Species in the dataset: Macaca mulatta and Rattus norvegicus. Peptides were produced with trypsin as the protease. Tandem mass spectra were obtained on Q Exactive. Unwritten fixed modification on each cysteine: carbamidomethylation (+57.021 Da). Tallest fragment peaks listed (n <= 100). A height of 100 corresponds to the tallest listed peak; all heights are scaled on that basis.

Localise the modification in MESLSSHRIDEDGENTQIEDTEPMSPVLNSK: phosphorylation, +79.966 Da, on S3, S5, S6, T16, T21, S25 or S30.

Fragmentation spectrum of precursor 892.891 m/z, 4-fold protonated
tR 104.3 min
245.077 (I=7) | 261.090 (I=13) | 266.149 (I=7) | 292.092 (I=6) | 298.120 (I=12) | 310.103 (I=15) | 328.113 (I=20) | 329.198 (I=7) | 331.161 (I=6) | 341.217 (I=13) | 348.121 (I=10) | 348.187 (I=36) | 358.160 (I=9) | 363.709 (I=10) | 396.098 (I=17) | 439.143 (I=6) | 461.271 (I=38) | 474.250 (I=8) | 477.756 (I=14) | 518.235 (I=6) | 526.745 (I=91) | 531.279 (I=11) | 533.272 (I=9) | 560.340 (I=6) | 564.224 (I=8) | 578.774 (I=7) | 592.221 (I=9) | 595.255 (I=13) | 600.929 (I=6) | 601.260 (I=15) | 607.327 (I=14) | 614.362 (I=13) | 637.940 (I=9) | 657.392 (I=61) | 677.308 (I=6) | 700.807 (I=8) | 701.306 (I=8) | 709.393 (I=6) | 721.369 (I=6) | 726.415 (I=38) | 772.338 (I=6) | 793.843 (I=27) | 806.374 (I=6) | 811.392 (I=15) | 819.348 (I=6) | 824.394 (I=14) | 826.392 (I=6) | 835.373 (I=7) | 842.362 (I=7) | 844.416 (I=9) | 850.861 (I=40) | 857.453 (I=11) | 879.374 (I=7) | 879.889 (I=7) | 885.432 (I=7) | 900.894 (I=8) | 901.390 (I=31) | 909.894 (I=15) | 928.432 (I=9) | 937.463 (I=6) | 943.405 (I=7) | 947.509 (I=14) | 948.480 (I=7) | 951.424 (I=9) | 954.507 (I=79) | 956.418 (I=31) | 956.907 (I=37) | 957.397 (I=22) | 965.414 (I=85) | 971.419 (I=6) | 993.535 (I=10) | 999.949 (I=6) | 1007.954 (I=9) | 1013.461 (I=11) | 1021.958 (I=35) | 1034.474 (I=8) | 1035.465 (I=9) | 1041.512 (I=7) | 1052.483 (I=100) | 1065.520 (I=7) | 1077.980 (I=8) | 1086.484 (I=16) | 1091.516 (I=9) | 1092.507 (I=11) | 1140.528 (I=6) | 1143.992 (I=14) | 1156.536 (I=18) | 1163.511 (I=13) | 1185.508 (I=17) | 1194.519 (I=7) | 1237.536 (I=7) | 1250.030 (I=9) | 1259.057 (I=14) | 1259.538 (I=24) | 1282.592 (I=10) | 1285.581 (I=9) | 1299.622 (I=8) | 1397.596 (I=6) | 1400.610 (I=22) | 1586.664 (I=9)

The site turns out to be S25: MESLSSHRIDEDGENTQIEDTEPMS(+79.97)PVLNSK. y9++ at 526.745, y7+ at 824.394 and y9+ at 1052.483 can be matched with the modification on S25, but not with it on T21. The modification must be on S25, not on S30, to fit y3+ at 348.187, y4+ at 461.271 and y6+ at 657.392. It is S25, and not T16, that fits y9++ at 526.745, b17++ at 965.414 and y9+ at 1052.483.

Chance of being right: 0.99
Fragment annotation: 245.08 (DE internal), 261.09 (b2+), 329.20 (y6++), 331.16 (y3-NH3+), 348.12 (b3+), 348.19 (y3+), 358.16 (IDE internal), 363.71 (y7-H3PO4++), 396.10 (PMS(+79.97) internal), 461.27 (y4+), 477.76 (y9-H3PO4++), 518.24 (y9-NH3++), 526.75 (y9++), 560.34 (y5+), 578.77 (b10++), 592.22 (PMS(+79.97)PV internal), 601.26 (b16+++), 657.39 (y6+), 700.81 (b12++), 701.31 (b12++ 13C), 726.42 (y7-H3PO4+), 793.84 (b14++), 806.37 (y7-H2O+), 824.39 (y7+), 850.86 (b15++), 857.45 (y8-H3PO4+), 901.39 (b16++), 928.43 (b8+), 954.51 (y9-H3PO4+), 956.42 (b17-H2O++), 956.91 (b17-NH3++), 965.41 (b17++), 1021.96 (b18++), 1034.47 (y9-H2O+), 1035.47 (y9-NH3+), 1041.51 (b9+), 1052.48 (y9+), 1086.48 (b19++), 1143.99 (b20++), 1156.54 (b10+), 1163.51 (y10-H2O+), 1185.51 (b21-H2O++), 1194.52 (b21++), 1250.03 (b22-H2O++), 1285.58 (b11+), 1299.62 (y12-H3PO4+), 1397.60 (y12+), 1400.61 (b12+), 1586.66 (b14+)